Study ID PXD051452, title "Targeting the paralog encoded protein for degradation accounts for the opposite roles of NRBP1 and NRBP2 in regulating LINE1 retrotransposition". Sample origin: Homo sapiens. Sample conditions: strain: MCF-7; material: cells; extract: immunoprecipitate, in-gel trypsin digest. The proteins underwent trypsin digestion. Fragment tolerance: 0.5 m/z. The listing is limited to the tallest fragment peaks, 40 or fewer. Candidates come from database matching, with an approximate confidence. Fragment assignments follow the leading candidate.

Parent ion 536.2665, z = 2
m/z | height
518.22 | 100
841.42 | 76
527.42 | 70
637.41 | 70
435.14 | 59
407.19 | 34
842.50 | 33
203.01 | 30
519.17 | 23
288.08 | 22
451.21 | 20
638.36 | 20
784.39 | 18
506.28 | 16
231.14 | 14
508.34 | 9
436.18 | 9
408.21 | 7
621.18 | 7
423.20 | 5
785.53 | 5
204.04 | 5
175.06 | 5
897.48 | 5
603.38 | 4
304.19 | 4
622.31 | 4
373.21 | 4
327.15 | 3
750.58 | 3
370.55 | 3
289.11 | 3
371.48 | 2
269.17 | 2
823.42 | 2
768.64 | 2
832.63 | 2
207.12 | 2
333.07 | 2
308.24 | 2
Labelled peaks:
175.06  y1
304.19  y2
451.21  y3
637.41  y5
784.39  y6
841.42  y7
231.14  b2
288.08  b3
435.14  b4
621.18  b6
897.48  b8
823.42  y7-H2O
603.38  b6-H2O
203.01  a2
506.28  a5
527.42  prec-H2O++
436.18  b4 isotope
622.31  b6 isotope
638.36  y5 isotope
785.53  y6 isotope
842.50  y7 isotope
Likeliest peptide: [Delta:H(2)C(2)]-GFGFVSFER
How sure: 90%
Next best: none found
Calculated mass: 1070.5185 Da | Precursor mass error: -0.1 ppm | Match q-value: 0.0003 | Residues whose order the peaks leave open: G1-F2, V5-S6